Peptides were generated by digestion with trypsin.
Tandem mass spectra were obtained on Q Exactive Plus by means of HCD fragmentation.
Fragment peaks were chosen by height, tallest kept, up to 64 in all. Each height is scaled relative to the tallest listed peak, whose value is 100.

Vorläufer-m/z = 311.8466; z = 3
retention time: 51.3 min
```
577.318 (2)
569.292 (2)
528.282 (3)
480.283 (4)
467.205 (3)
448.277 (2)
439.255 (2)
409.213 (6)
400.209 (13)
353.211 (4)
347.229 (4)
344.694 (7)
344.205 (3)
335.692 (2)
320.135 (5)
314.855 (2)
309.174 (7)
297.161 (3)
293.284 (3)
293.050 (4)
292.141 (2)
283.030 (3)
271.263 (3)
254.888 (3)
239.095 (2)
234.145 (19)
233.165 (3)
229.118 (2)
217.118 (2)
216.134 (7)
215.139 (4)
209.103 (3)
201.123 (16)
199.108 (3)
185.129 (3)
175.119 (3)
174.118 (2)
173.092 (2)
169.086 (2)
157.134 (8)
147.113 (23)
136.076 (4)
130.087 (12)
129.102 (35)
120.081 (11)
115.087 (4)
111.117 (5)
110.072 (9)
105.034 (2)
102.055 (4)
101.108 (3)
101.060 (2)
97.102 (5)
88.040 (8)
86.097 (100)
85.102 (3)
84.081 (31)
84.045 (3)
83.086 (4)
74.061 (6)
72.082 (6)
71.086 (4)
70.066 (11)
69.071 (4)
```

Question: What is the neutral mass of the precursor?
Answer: 932.518 Da, where the mass equals 3 times (m/z − 1.00728).

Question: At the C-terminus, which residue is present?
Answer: Lysine, symbol K.

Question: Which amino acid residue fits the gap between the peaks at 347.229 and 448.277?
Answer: Taking the difference yields 101.048, in agreement with threonine (T), residue mass 101.048.

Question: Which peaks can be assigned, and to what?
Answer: y1 = 147.113, y1²⁺ = 74.061, y2 = 234.145, y3 = 347.229, y3²⁺ = 174.118, y4 = 448.277, y5 = 577.318, y6²⁺ = 353.211, b2 = 229.118, y1-H2O = 129.102, y1-NH3 = 130.087, y2-H2O = 216.134, y2-NH3 = 217.118, y6-H2O²⁺ = 344.205, y6-NH3²⁺ = 344.694, b5-H2O = 569.292, a1 = 88.040, a2 = 201.123, int TL = 215.139, E-H2O immonium = 84.045, K-NH3 immonium = 84.081, L/I immonium = 86.097, K immonium = 101.108, E immonium = 102.055

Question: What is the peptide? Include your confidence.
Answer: DLKETLSK 99%

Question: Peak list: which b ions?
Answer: b2.

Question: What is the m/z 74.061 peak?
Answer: Identity of m/z 74.061: y1²⁺ - the last residue (K), charge 2+.

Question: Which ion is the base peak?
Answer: That's L/I immonium at m/z 86.097, in other words the immonium ion of leucine or isoleucine.

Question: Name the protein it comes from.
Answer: Unconventional myosin IC (Myo61F, Q23979), residues 539 to 546; the same sequence is also encoded elsewhere (other genes: 1).